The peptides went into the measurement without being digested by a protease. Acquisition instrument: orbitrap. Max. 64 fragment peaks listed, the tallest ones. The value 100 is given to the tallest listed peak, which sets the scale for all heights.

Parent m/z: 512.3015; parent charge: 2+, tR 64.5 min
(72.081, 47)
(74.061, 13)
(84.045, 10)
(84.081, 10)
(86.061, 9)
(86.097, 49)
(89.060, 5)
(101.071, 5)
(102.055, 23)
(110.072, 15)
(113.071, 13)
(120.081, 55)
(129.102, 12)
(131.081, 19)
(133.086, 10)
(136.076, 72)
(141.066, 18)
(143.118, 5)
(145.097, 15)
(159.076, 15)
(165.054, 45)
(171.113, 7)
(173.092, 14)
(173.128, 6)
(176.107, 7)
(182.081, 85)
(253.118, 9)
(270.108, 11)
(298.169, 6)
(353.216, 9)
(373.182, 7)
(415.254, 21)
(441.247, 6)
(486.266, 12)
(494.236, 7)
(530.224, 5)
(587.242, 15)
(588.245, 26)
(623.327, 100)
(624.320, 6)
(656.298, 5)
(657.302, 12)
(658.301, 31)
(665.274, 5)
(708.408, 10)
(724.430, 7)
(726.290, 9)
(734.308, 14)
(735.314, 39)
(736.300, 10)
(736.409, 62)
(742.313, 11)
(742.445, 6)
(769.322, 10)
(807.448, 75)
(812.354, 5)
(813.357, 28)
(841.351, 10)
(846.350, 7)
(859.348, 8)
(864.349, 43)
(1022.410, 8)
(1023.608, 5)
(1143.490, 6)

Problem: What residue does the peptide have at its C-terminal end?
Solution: Valine, i.e. V.

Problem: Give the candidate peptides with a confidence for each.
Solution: RTDLHLAVV
Confidence: 0.95

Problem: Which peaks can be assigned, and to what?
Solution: 623.327 [b5]; 807.448 [b7]; 736.409 [b6]; 86.097 [Imm-L/I]; 72.081 [Imm-V]; 110.072 [Imm-H]; 74.061 [Imm-T]; 486.266 [b4]; 373.182 [b3]

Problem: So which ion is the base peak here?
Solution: The peak at m/z 623.327 comes from b5, that is, the first 5 residues (RTDLH), charge 1+.

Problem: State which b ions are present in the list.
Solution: b3, b4, b5, b6 and b7.

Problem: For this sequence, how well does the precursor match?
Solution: The m/z calculates to 512.3009, so the error is +1.1 ppm.